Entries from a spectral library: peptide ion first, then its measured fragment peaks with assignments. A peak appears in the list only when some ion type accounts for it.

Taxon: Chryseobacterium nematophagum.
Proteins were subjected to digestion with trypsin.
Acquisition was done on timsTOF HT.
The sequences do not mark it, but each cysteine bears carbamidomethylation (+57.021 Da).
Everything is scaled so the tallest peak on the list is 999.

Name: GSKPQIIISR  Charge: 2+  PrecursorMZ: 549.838
339.202 33 internal PQI
375.236 24 y3
452.290 26 internal PQII
488.320 62 y4
601.402 97 y5
729.464 116 y6
809.489 39 y7-NH3
826.515 999 y7
954.614 67 y8
1098.667 261 p
Reliability: almost certain, 99%